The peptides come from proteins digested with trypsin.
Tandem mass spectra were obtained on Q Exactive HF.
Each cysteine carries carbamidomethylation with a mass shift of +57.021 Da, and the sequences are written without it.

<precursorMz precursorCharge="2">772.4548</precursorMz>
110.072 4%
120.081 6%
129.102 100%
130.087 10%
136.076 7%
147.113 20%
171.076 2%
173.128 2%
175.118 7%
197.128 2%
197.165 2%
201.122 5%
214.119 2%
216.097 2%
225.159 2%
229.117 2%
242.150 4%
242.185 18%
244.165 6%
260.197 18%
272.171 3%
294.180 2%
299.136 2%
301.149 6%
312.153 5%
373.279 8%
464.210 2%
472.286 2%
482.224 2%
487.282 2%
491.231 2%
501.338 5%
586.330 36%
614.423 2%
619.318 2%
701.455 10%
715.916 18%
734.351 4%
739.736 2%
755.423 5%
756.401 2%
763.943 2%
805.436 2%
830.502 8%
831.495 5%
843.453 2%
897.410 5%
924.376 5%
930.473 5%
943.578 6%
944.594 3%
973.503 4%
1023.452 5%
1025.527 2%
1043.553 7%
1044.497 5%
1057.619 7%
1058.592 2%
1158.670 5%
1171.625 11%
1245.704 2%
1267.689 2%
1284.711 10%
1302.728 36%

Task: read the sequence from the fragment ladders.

Neutral mass 1542.895 Da (precursor m/z 772.4548, 2+).

y series (read from the C-terminus; start 19.018, water plus a proton):
y1 147.113: +128.095 = K
y2 260.197: +113.084 = L/I
y3 373.279: +113.082 = L/I
y4 501.338: +128.059 = Q
y5 614.423: +113.085 = L/I
y6 701.455: +87.032 = S
y7 830.502: +129.047 = E
y8 943.578: +113.076 = L/I
y9 1057.619: +114.041 = N
y10 1158.670: +101.051 = T
y11 1245.704: +87.034 = S
y12 1302.728: +57.024 = G
How far from the last y ion to MH+? 241.17 = perhaps K + L/I (order unknown)

The b series goes from the N-terminus, and its starting value is a proton (1.007):
b2 242.185: +241.178 = perhaps K + L/I (order unknown)
b 487.282: +245.097 = perhaps M + N (order unknown)
b 843.453: +356.171 = a stretch of undetermined residues
b 930.473: +87.020 = S
b 1043.553: +113.080 = L/I
b 1171.625: +128.072 = Q
b 1284.711: +113.086 = L/I
Remaining mass between the last b ion and MH+ - H2O: 241.18 = perhaps K + L/I (order unknown)

Partial sequence: [gap 241.178]GSTNLESLQLLK. L stands for leucine or isoleucine, which have the same mass.

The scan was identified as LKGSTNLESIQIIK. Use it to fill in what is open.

241.178 Da is LK, whose residues add up to 241.179.
Its calculated mass is 1542.898 Da, and the precursor gives 1542.895.

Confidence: 99%
Peaks accounted for: y1-H2O 129.102, y1-NH3 130.087, y1 147.113, internal SI-CO 173.128, internal SI 201.122, internal TN 216.097, b2-NH3 225.159, internal IQ 242.150, b2 242.185, y2 260.197, y3 373.279, y8²⁺ 472.286, b5 487.282, y4 501.338, y5 614.423, y6 701.455, y13²⁺ 715.916, p-NH3²⁺ 763.943, y7 830.502, b8 843.453, b9 930.473, y8 943.578, b10 1043.553, y9 1057.619, y10 1158.670, b11 1171.625, y11 1245.704, b12-NH3 1267.689, b12 1284.711, y12 1302.728